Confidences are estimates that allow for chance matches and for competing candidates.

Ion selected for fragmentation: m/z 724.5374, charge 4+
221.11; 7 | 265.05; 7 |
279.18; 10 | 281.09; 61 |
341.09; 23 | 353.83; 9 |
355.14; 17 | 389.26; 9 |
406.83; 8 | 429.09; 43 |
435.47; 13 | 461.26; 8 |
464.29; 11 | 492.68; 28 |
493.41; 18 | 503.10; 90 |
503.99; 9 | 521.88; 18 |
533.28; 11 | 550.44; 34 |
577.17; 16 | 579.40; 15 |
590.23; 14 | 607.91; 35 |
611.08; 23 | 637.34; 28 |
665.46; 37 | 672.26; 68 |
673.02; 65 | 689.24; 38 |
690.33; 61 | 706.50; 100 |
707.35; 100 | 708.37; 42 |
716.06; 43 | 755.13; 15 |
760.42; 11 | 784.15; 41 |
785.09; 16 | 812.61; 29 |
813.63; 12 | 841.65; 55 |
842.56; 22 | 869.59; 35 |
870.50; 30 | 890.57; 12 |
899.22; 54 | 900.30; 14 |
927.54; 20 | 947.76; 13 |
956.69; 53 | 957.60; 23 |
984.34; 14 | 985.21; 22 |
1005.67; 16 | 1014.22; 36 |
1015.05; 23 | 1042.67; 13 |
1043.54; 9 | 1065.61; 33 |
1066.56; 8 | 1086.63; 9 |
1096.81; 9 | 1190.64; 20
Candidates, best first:
1. M[Oxidation]KDE[Carbamidomethyl]EYDDDDDNSNVDYYNVAHR (prob. 15%)
2. M[Oxidation]KD[Carbamidomethyl]EEYDDDDDNSNVDYYNVAHR (prob. 10%)
3. M[Oxidation]K[Carbamidomethyl]DEEYDDDDDNSNVDYYNVAHR (prob. 5%)
4. M[Oxidation]KDEE[Carbamidomethyl]YDDDDDNSNVDYYNVAHR (prob. 5%)
5. something else (prob. 65%)
Observed mass: 2894.120 Da
Assignments (best match):
ion	m/z
b5²⁺	353.83
b6²⁺	435.47
y4-H2O	464.29
b7²⁺	492.68
b8²⁺	550.44
b4	577.17
b9²⁺	607.91
b10²⁺	665.46
b5	706.50
y13²⁺	784.15
y14²⁺	841.65
y15²⁺	899.22
y16²⁺	956.69
b7	984.34
y17²⁺	1014.22
y18-H2O²⁺	1086.63

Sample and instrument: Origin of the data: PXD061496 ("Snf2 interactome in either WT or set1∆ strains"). The sample derives from Saccharomyces cerevisiae. The sample: material: Snf2-GFP affinity purification; extract: GFP nanobody pull-down, in-gel trypsin digest. The proteins underwent trypsin digestion. For these measurements the instrument was Orbitrap Fusion. Fragment m/z values are accurate only to about 0.5.